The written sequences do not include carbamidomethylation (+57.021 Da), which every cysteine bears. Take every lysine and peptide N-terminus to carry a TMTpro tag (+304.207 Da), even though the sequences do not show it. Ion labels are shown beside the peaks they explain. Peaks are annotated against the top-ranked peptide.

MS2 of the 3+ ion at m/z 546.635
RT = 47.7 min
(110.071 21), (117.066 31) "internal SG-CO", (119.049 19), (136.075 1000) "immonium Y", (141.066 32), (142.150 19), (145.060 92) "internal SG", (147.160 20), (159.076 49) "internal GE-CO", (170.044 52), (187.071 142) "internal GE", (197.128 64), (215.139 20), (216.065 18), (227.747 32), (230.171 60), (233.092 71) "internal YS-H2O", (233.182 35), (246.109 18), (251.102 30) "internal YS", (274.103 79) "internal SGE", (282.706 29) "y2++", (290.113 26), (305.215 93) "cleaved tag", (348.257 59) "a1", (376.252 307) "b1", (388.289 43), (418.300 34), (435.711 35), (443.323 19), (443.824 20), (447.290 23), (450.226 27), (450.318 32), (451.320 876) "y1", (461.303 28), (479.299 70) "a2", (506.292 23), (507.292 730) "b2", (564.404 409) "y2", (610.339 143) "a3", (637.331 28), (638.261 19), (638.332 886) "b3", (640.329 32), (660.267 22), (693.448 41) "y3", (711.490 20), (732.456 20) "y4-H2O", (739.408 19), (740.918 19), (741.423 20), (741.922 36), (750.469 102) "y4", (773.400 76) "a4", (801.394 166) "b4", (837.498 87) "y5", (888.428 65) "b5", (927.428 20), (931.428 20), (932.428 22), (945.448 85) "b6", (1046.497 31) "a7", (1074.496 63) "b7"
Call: AMMYSGELK [0.99]
Elemental formula: C60[13C]14H122N12[15N]4O20S2
Cleavages seen: 8 of 8
Protein match: Inosine-5'-monophosphate dehydrogenase 2 (IMPDH2, P12268)
Species: Homo sapiens
Precursor neutral mass: 1636.883 Da

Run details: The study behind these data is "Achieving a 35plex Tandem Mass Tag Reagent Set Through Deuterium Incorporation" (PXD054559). Source organism: Homo sapiens. Proteins were subjected to digestion with trypsin. Which fragmentation method? HCD.